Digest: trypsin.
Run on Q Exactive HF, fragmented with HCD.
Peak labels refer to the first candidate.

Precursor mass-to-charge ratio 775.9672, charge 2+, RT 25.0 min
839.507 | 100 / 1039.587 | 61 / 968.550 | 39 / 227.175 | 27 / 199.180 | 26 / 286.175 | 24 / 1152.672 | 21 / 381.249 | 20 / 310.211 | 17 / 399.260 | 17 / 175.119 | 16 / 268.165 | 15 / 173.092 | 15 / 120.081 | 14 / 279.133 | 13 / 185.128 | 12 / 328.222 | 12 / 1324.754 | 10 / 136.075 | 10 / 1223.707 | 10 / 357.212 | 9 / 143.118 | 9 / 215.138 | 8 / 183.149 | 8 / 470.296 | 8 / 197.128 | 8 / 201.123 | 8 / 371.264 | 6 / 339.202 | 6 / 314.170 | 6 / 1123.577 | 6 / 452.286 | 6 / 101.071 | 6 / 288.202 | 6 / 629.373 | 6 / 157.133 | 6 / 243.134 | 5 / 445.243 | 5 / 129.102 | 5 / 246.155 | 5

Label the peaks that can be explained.
175.119 = y1 +R | 246.155 = y2 +A | 629.373 = y6 | 839.507 = y8 +PL | 968.550 = y9 +Q(+0.98) | 1039.587 = y10 +A | 1152.672 = y11 +L | 1223.707 = y12 +A | 1324.754 = y13 +T | 227.175 = b2 +LL | 328.222 = b3 +T | 399.260 = b4 +A | 310.211 = b3-H2O | 381.249 = b4-H2O | 199.180 = a2 | 371.264 = a4 | 157.133 = AL-CO internal | 173.092 = TA internal | 185.128 = AL internal | 197.128 = LT-H2O internal | 215.138 = LT internal | 268.165 = LTA-H2O internal | 286.175 = LTA internal | 314.170 = LAQ(+0.98) internal | 357.212 = TALA internal | 101.071 = imm Q

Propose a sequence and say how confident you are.
- LLTALAQ(+0.98)PLAQALAR, secure

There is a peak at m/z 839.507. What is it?
The ion y8 gives the peak at m/z 839.507; it corresponds to the last 8 residues (PLAQALAR), charge 1+.

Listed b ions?
b2, b3 and b4.

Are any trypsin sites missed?
Count: 0.